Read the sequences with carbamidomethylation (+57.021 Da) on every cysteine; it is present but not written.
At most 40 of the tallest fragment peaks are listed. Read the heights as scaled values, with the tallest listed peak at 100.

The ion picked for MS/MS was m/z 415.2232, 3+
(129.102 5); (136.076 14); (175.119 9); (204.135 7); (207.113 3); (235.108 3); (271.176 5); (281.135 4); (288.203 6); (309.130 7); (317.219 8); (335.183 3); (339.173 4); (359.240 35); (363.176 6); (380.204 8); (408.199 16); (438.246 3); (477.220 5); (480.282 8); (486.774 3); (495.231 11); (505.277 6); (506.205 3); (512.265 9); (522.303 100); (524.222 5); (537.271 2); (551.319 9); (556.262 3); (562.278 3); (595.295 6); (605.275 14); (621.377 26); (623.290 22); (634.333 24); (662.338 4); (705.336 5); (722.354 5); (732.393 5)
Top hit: GGGHVSQVYALR (very strong, 99%)
Mods: none
Elemental formula: C54H86N18O16
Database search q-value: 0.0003
Residues the ladder does not order: G1-H4
Identified fragments:
(129.102 5) (none); (136.076 14) (immonium Y); (175.119 9) (y1); (204.135 7) (none); (207.113 3) (internal YA-CO); (235.108 3) (internal YA); (271.176 5) (y2-NH3); (281.135 4) (a4); (288.203 6) (y2); (309.130 7) (b4); (317.219 8) (none); (335.183 3) (none); (339.173 4) (none); (359.240 35) (y3); (363.176 6) (none); (380.204 8) (a5); (408.199 16) (b5); (438.246 3) (none); (477.220 5) (b6-H2O); (480.282 8) (none); (486.774 3) (none); (495.231 11) (b6); (505.277 6) (y4-NH3); (506.205 3) (none); (512.265 9) (none); (522.303 100) (y4); (524.222 5) (none); (537.271 2) (none); (551.319 9) (none); (556.262 3) (none); (562.278 3) (none); (595.295 6) (a7); (605.275 14) (b7-H2O); (621.377 26) (y5); (623.290 22) (b7); (634.333 24) (none); (662.338 4) (none); (705.336 5) (b8-NH3); (722.354 5) (b8); (732.393 5) (none)

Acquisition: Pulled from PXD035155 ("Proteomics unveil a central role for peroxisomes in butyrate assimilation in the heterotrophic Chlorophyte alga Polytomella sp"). Sample: Polytomella sp. SAG 198.80. Experimental condition: strain: SAG 198.80; material: cells; medium: HBP medium with butyrate (1 gC/L); time: exponential growth phase. The sample was digested using trypsin. Measured on Q Exactive HF.